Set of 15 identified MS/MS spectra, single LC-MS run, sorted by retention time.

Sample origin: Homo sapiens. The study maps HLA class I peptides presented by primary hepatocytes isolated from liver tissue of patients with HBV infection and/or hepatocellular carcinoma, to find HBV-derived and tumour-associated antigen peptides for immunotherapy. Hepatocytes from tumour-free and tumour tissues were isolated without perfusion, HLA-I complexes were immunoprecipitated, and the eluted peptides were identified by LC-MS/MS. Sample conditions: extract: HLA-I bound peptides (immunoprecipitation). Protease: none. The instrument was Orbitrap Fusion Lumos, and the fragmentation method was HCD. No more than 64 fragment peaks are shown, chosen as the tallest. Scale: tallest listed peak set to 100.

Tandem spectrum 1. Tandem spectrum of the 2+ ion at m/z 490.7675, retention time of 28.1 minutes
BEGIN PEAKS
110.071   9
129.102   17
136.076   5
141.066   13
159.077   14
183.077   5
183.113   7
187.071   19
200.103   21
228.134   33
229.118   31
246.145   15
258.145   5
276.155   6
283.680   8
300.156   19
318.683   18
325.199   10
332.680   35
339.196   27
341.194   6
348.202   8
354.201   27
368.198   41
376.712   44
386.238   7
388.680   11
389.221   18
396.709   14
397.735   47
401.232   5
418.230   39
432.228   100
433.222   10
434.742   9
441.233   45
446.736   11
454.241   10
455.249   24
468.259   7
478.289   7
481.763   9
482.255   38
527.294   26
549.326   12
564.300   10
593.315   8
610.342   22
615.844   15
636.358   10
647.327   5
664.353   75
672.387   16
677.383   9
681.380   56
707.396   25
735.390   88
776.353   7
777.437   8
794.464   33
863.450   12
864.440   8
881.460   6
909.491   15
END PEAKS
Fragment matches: 246.145 -> y2, 454.241 -> y4, 610.342 -> y5, 681.380 -> y6, 341.194 -> y6++, 794.464 -> y7, 397.735 -> y7++, 909.491 -> y8, 455.249 -> y8++, 187.071 -> b2, 300.156 -> b3, 527.294 -> b5, 664.353 -> b6, 332.680 -> b6++, 735.390 -> b7, 368.198 -> b7++, 863.450 -> b8, 432.228 -> b8++, 228.134 -> y2-H2O, 229.118 -> y2-NH3, 593.315 -> y5-NH3, 777.437 -> y7-NH3, 389.221 -> y7-NH3++, 446.736 -> y8-NH3++, 647.327 -> b6-NH3, 159.077 -> a2, 636.358 -> a6, 707.396 -> a7, 481.763 -> precursor-H2O++, 482.255 -> precursor-NH3++, 200.103 -> int(AQ), 478.289 -> int(LARH), 110.071 -> Imm-H
Likeliest peptide: ADLARHAQV
Probability: 99%
Lower-ranked matches: none close
Theoretical neutral mass: 979.5199 Da
Bond coverage: 8 of 8
Residues the ladder does not order: none

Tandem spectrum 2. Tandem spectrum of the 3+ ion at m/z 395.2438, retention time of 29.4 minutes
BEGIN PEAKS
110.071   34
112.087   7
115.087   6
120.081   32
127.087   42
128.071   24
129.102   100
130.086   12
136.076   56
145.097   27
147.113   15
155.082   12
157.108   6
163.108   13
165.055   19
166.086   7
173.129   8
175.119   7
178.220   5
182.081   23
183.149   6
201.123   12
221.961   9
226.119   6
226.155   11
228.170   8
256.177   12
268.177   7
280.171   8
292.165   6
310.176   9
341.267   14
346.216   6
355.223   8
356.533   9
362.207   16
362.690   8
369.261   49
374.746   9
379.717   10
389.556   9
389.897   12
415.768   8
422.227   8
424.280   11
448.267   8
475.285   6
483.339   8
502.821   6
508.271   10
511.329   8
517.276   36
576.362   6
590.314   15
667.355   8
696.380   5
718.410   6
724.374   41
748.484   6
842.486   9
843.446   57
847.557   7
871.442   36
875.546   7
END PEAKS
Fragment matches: 147.113 -> y1, 362.207 -> y3, 475.285 -> y4, 590.314 -> y5, 718.410 -> y6, 256.177 -> b2, 369.261 -> b3, 355.223 -> b6++, 129.102 -> y1-H2O, 130.086 -> y1-NH3, 120.081 -> b2-NH3++, 346.216 -> b6-H2O++, 341.267 -> a3, 112.087 -> Imm-R-NH3
Likeliest peptide: RVLPKDLSQK
Probability: 99%
Lower-ranked matches: none close
Theoretical neutral mass: 1182.7085 Da
Bond coverage: 7 of 9
Residues the ladder does not order: R1-V2, S8-Q9

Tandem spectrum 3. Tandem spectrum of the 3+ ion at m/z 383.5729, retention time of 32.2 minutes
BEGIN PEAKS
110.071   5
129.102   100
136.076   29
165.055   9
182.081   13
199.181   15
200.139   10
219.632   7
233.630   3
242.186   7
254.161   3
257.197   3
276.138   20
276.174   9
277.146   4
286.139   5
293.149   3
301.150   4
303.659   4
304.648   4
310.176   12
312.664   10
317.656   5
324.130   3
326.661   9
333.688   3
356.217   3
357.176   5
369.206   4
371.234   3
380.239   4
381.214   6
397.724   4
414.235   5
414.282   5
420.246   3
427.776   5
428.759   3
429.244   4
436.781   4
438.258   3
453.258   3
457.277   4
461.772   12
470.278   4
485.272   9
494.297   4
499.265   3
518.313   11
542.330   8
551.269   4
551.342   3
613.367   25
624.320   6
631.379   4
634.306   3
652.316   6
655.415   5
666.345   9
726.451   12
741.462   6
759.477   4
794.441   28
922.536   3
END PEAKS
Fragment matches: 182.081 -> y1, 310.176 -> y2, 381.214 -> y3, 494.297 -> y4, 666.345 -> y6, 794.441 -> y7, 397.724 -> y7++, 922.536 -> y8, 461.772 -> y8++, 518.313 -> y9++, 242.186 -> b4++, 655.415 -> b6, 293.149 -> y2-NH3, 453.258 -> y8-NH3++, 199.181 -> a2, 286.139 -> int(GDI), 301.150 -> int(KGD), 357.176 -> int(GDIA), 414.235 -> int(KGDI), 429.244 -> int(KKGD), 136.076 -> Imm-Y
Likeliest peptide: ILKKGDIAKY
Probability: 99%
Lower-ranked matches: none close
Theoretical neutral mass: 1147.6965 Da
Bond coverage: 8 of 9
Residues the ladder does not order: G5-D6

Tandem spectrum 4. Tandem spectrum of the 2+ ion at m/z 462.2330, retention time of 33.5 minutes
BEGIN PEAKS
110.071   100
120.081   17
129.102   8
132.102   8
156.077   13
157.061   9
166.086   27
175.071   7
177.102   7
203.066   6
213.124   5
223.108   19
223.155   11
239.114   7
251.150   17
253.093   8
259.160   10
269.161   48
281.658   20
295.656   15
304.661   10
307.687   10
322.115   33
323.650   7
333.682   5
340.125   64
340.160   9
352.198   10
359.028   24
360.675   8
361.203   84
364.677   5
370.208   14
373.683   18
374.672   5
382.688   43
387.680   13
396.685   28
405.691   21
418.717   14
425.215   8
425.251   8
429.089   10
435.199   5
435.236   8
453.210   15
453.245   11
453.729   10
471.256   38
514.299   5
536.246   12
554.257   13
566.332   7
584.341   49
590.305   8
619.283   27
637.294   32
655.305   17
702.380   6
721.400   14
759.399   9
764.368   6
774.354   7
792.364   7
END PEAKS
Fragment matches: 132.102 -> y1, 269.161 -> y2, 370.208 -> y3, 471.256 -> y4, 584.341 -> y5, 721.400 -> y6, 361.203 -> y6++, 418.717 -> y7++, 203.066 -> b2, 340.125 -> b3, 453.210 -> b4, 554.257 -> b5, 655.305 -> b6, 792.364 -> b7, 396.685 -> b7++, 251.150 -> y2-H2O, 352.198 -> y3-H2O, 453.245 -> y4-H2O, 566.332 -> y5-H2O, 322.115 -> b3-H2O, 435.199 -> b4-H2O, 536.246 -> b5-H2O, 637.294 -> b6-H2O, 774.354 -> b7-H2O, 387.680 -> b7-H2O++, 175.071 -> a2, 425.215 -> a4, 764.368 -> a7, 239.114 -> int(TH), 253.093 -> int(DH), 340.160 -> int(TTH), 110.071 -> Imm-H
Likeliest peptide: SDHLTTHI
Probability: 99%
Lower-ranked matches: none close
Theoretical neutral mass: 922.4508 Da
Bond coverage: 7 of 7
Residues the ladder does not order: none

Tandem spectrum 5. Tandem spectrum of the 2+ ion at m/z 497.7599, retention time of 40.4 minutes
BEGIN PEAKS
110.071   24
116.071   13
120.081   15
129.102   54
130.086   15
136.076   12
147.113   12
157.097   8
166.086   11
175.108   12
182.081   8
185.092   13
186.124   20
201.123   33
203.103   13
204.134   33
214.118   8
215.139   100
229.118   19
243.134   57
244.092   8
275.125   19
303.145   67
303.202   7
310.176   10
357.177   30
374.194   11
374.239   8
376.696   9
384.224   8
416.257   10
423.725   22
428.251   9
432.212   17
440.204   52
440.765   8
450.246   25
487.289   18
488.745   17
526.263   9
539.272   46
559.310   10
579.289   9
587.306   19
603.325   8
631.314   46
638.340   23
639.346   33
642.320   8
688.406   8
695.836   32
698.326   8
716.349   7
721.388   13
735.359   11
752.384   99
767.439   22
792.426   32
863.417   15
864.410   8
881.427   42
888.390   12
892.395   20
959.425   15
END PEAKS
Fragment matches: 166.086 -> y1, 303.145 -> y2, 440.204 -> y3, 539.272 -> y4, 638.340 -> y5, 752.384 -> y6, 376.696 -> y6++, 881.427 -> y7, 243.134 -> b2, 357.177 -> b3, 735.359 -> y6-NH3, 863.417 -> y7-H2O, 432.212 -> y7-H2O++, 215.139 -> a2, 186.124 -> int(NV-CO), 214.118 -> int(NV), 244.092 -> int(EN), 275.125 -> int(HH), 374.194 -> int(VHH), 450.246 -> int(NVVH), 110.071 -> Imm-H, 120.081 -> Imm-F
Likeliest peptide: LENVVHHF
Probability: 99%
Lower-ranked matches: none close
Theoretical neutral mass: 993.5032 Da
Bond coverage: 7 of 7
Residues the ladder does not order: none

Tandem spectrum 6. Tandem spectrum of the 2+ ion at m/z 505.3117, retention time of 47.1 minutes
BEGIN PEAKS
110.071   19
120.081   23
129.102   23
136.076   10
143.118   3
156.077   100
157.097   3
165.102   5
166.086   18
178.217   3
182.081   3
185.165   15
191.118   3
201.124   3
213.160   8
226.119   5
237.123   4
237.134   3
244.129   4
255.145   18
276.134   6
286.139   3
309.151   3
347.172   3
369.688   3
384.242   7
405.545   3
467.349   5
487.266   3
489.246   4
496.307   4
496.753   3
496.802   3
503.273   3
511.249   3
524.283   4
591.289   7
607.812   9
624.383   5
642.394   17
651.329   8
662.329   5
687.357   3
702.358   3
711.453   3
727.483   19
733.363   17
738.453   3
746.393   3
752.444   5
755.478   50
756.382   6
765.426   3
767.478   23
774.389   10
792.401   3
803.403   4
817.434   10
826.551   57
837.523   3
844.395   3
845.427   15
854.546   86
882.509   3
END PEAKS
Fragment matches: 156.077 -> y1, 255.145 -> y2, 642.394 -> b6, 755.478 -> b7, 854.546 -> b8, 237.134 -> y2-H2O, 624.383 -> b6-H2O, 738.453 -> b7-NH3, 837.523 -> b8-NH3, 727.483 -> a7, 826.551 -> a8, 496.307 -> precursor-H2O++, 496.802 -> precursor-NH3++, 185.165 -> int(LV-CO), 213.160 -> int(LV), 110.071 -> Imm-H
Likeliest peptide: RLLASTLVH
Probability: 90%
Lower-ranked matches: none close
Theoretical neutral mass: 1008.6080 Da
Bond coverage: 3 of 8
Residues the ladder does not order: R1-T6
Probably co-isolated: AFRQPSSAF, charge 2, m/z 505.76; its peaks: 166.086 -> y1, 237.123 -> y2, 503.273 -> b4, 687.357 -> b6, 774.389 -> b7, 792.401 -> y7, 845.427 -> b8

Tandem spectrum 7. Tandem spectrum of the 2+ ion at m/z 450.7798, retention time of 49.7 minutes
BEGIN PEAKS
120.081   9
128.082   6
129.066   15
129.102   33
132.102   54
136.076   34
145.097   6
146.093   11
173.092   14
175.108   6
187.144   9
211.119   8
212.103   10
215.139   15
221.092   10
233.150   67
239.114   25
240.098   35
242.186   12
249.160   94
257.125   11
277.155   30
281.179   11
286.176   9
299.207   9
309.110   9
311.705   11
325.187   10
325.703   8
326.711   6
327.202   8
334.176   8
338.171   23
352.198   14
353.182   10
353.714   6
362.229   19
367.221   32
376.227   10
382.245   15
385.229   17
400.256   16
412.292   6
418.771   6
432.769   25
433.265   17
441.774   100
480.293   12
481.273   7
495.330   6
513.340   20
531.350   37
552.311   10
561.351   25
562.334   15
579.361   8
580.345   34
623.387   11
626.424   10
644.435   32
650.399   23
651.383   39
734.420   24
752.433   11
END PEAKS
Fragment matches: 132.102 -> y1, 233.150 -> y2, 531.350 -> y5, 644.435 -> y6, 257.125 -> b2, 385.229 -> b7++, 215.139 -> y2-H2O, 286.176 -> y3-H2O, 513.340 -> y5-H2O, 626.424 -> y6-H2O, 239.114 -> b2-H2O, 240.098 -> b2-NH3, 352.198 -> b3-H2O, 353.182 -> b3-NH3, 480.293 -> b4-H2O, 481.273 -> b4-NH3, 579.361 -> b5-H2O, 580.345 -> b5-NH3, 650.399 -> b6-H2O, 651.383 -> b6-NH3, 325.703 -> b6-H2O++, 752.433 -> b7-NH3, 376.227 -> b7-H2O++, 441.774 -> precursor-H2O++, 145.097 -> int(AT-CO), 173.092 -> int(AT), 242.186 -> int(IK), 299.207 -> int(KVA), 400.256 -> int(KVAT), 412.292 -> int(IKVA)
Likeliest peptide: QQIKVATL
Probability: 99%
Lower-ranked matches: none close
Theoretical neutral mass: 899.5440 Da
Bond coverage: 4 of 7
Residues the ladder does not order: K4-A6

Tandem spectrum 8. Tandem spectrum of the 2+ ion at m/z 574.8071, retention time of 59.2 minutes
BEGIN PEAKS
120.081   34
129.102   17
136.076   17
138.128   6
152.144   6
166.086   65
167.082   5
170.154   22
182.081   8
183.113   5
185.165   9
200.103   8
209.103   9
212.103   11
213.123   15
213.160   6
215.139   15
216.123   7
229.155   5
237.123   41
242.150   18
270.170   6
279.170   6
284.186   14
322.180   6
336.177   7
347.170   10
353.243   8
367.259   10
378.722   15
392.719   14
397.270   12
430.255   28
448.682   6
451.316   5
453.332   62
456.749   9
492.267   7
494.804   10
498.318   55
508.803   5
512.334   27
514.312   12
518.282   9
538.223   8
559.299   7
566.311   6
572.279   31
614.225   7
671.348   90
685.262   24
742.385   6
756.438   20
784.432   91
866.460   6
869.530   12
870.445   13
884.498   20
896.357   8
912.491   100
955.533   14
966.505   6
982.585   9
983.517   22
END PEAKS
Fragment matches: 166.086 -> y1, 237.123 -> y2, 572.279 -> b5, 671.348 -> b6, 336.177 -> b6++, 784.432 -> b7, 392.719 -> b7++, 912.491 -> b8, 456.749 -> b8++, 492.267 -> b9++, 347.170 -> y3-H2O, 966.505 -> b9-NH3, 756.438 -> a7, 884.498 -> a8, 185.165 -> int(VL-CO), 200.103 -> int(QA), 213.160 -> int(VL), 242.150 -> int(LQ), 120.081 -> Imm-F
Likeliest peptide: SQRAEVLQAF
Probability: 99%
Lower-ranked matches: none close
Theoretical neutral mass: 1147.5986 Da
Bond coverage: 5 of 9
Residues the ladder does not order: S1-E5

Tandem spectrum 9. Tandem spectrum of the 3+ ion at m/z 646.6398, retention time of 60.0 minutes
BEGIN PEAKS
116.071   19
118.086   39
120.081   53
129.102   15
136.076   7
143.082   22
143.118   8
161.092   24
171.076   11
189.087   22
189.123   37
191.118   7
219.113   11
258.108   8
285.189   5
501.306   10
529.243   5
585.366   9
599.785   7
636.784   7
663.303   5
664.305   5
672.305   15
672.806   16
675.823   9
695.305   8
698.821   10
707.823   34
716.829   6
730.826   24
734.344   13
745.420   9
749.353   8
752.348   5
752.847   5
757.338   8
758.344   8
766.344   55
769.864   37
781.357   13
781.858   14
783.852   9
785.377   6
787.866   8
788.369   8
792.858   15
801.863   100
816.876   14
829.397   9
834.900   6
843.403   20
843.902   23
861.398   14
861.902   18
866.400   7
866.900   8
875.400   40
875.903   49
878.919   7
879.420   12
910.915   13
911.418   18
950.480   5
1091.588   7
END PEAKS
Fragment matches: 118.086 -> y1, 189.123 -> y2, 1091.588 -> y11, 189.087 -> b2, 695.305 -> b13++, 730.826 -> b14++, 766.344 -> b15++, 801.863 -> b16++, 875.400 -> b17++, 910.915 -> b18++, 171.076 -> b2-H2O, 258.108 -> b3-H2O, 757.338 -> b15-H2O++, 792.858 -> b16-H2O++, 866.400 -> b17-H2O++, 161.092 -> a2, 143.082 -> int(AA), 191.118 -> int(AF-CO), 219.113 -> int(AF), 120.081 -> Imm-F, 866.900 -> b17-H2O++ 13C, 875.903 -> b17++ 13C, 911.418 -> b18++ 13C
Likeliest peptide: STSETM(+15.99)GHSADRLAAAFAV
Probability: 90%
Lower-ranked matches: none close
Theoretical neutral mass: 1936.8949 Da
Bond coverage: 8 of 18
Residues the ladder does not order: S1-T2, S3-H8, S9-L13

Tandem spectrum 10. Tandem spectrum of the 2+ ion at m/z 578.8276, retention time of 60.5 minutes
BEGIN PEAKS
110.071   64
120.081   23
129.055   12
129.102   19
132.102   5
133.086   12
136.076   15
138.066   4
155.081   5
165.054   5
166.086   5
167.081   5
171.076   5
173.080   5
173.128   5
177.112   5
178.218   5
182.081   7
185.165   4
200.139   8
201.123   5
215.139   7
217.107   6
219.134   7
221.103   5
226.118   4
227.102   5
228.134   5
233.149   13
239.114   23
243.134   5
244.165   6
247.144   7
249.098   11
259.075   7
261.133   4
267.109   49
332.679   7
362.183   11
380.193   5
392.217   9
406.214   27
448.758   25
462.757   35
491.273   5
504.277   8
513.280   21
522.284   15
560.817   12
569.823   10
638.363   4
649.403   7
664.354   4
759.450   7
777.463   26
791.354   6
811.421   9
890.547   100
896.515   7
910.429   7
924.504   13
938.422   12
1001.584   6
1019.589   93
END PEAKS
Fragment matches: 132.102 -> y1, 233.149 -> y2, 649.403 -> y5, 777.463 -> y6, 890.547 -> y7, 1019.589 -> y8, 267.109 -> b2, 380.193 -> b3, 664.354 -> b5, 332.679 -> b5++, 811.421 -> b6, 406.214 -> b6++, 924.504 -> b7, 462.757 -> b7++, 513.280 -> b8++, 215.139 -> y2-H2O, 759.450 -> y6-H2O, 1001.584 -> y8-H2O, 249.098 -> b2-H2O, 362.183 -> b3-H2O, 504.277 -> b8-H2O++, 239.114 -> a2, 896.515 -> a7, 569.823 -> precursor-H2O++, 243.134 -> int(EI), 110.071 -> Imm-H, 120.081 -> Imm-F
Likeliest peptide: HEIQRFITL
Probability: 99%
Lower-ranked matches: none close
Theoretical neutral mass: 1155.6400 Da
Bond coverage: 8 of 8
Residues the ladder does not order: none

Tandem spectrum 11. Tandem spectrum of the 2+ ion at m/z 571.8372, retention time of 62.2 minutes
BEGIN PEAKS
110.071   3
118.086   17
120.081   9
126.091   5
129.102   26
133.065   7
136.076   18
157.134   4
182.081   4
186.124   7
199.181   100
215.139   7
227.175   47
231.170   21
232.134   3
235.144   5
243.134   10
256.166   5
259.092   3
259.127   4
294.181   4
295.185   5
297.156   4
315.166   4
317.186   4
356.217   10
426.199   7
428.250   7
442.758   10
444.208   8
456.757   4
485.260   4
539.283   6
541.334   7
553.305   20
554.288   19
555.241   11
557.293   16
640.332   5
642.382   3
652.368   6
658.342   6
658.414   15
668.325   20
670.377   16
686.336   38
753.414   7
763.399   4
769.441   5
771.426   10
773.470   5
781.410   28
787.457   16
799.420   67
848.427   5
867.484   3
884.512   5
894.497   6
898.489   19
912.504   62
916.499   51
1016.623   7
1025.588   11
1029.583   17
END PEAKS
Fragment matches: 118.086 -> y1, 231.170 -> y2, 658.414 -> y6, 787.457 -> y7, 916.499 -> y8, 1029.583 -> y9, 227.175 -> b2, 356.217 -> b3, 485.260 -> b4, 670.377 -> b6, 799.420 -> b7, 912.504 -> b8, 456.757 -> b8++, 1025.588 -> b9, 769.441 -> y7-H2O, 898.489 -> y8-H2O, 652.368 -> b6-H2O, 781.410 -> b7-H2O, 894.497 -> b8-H2O, 199.181 -> a2, 642.382 -> a6, 771.426 -> a7, 884.512 -> a8, 186.124 -> int(GK), 215.139 -> int(LE-CO), 243.134 -> int(LE), 259.092 -> int(EE), 297.156 -> int(EGK-H2O), 315.166 -> int(EGK), 428.250 -> int(GKEI), 444.208 -> int(EEGK)
Likeliest peptide: ILEEGKEILV
Probability: 99%
Lower-ranked matches: none close
Theoretical neutral mass: 1141.6594 Da
Bond coverage: 8 of 9
Residues the ladder does not order: G5-K6

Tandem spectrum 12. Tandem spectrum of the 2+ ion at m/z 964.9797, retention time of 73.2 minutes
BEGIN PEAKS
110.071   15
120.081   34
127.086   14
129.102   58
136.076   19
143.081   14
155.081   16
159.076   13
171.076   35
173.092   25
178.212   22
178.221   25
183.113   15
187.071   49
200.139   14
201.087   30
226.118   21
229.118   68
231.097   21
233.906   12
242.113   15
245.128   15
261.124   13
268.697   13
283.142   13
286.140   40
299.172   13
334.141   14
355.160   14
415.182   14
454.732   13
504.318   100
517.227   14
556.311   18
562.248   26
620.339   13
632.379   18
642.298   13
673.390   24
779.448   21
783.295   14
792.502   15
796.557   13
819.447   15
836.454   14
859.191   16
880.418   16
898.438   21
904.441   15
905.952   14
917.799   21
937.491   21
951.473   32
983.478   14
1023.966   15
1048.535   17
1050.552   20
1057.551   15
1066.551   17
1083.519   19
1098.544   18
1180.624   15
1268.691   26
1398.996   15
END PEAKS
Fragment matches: 673.390 -> y6, 836.454 -> y7, 937.491 -> y8, 1066.551 -> y9, 187.071 -> b2, 286.140 -> b3, 415.182 -> b4, 562.248 -> b5, 229.118 -> y2-H2O, 1048.535 -> y9-H2O, 159.076 -> a2, 299.172 -> int(QVA), 120.081 -> Imm-F, 136.076 -> Imm-Y
Likeliest peptide: GEVEFTSLETYKQVAEV
Probability: 99%
Lower-ranked matches: none close
Theoretical neutral mass: 1927.9415 Da
Bond coverage: 8 of 16
Residues the ladder does not order: G1-E2, T6-L8, K12-V17

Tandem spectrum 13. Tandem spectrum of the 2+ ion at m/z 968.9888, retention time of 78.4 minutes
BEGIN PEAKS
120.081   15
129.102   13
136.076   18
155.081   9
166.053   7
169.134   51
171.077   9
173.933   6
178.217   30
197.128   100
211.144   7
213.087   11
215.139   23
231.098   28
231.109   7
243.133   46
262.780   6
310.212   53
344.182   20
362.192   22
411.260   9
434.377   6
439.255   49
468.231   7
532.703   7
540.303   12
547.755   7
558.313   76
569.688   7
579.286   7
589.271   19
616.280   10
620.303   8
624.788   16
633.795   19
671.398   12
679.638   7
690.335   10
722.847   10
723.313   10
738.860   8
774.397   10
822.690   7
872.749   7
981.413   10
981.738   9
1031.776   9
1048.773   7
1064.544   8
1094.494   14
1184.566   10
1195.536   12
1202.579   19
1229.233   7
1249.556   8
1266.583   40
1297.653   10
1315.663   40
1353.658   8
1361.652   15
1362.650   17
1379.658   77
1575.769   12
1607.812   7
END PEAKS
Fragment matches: 362.192 -> y3, 558.313 -> y5, 671.398 -> y6, 723.313 -> b6, 981.413 -> b10, 1094.494 -> b11, 547.755 -> b11++, 1195.536 -> b12, 1266.583 -> b13, 633.795 -> b13++, 1379.658 -> b14, 690.335 -> b14++, 738.860 -> b15++, 1575.769 -> b16, 231.098 -> y2-H2O, 344.182 -> y3-H2O, 540.303 -> y5-H2O, 589.271 -> b12-H2O++, 1202.579 -> b13-CH4SO, 1249.556 -> b13-NH3, 624.788 -> b13-H2O++, 1315.663 -> b14-CH4SO, 1361.652 -> b14-H2O, 1362.650 -> b14-NH3, 169.134 -> int(PV-CO), 197.128 -> int(PV), 211.144 -> int(LP), 215.139 -> int(LT), 243.133 -> int(IE), 310.212 -> int(LPV), 439.255 -> int(PVIE), 120.081 -> Imm-F
Likeliest peptide: KM(+15.99)NDAFGGGSLTALPVIET
Probability: 90%
Lower-ranked matches: none close
Theoretical neutral mass: 1935.9612 Da
Bond coverage: 8 of 18
Residues the ladder does not order: K1-F6, G7-S10, I17-T19

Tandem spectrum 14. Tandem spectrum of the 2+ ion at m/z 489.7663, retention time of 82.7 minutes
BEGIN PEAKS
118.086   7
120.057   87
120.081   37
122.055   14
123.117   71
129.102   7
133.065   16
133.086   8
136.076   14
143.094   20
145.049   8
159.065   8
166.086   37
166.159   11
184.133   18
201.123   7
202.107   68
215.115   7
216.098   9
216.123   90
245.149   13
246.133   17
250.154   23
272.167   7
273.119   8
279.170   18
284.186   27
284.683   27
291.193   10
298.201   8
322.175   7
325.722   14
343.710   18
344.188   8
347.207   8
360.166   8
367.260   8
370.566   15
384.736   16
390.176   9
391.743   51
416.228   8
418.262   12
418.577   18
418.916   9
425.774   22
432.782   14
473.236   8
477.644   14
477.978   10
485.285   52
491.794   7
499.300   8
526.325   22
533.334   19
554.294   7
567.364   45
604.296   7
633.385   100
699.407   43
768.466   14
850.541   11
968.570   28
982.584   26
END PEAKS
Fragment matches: 166.086 -> y1, 279.170 -> y2, 216.098 -> b2, 273.119 -> b3, 473.236 -> b5, 554.294 -> b6-H2O, 120.081 -> Imm-F
Likeliest peptide: SQGLSVQLF
Probability: 90%
Lower-ranked matches: none close
Theoretical neutral mass: 977.5182 Da
Bond coverage: 5 of 8
Residues the ladder does not order: S1-Q2, L4-S5, V6-Q7

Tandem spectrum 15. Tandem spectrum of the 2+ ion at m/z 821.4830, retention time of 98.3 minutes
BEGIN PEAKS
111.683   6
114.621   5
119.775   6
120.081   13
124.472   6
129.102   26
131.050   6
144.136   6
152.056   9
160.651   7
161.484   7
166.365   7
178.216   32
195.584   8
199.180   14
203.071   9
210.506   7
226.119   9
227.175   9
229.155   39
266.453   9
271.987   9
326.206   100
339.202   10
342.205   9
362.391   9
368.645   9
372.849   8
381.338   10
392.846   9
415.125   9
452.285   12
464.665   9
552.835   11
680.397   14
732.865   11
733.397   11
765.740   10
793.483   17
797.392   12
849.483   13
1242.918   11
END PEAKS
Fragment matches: 229.155 -> y2, 326.206 -> y3, 849.483 -> y8, 227.175 -> b2, 680.397 -> b7, 793.483 -> b8, 199.180 -> a2, 226.119 -> int(PGA), 339.202 -> int(PGAL)
Likeliest peptide: ILLDPGALPALQNPPI
Probability: 90%
Lower-ranked matches: none close
Theoretical neutral mass: 1640.9501 Da
Bond coverage: 5 of 15
Residues the ladder does not order: L3-A7, P9-N13, P15-I16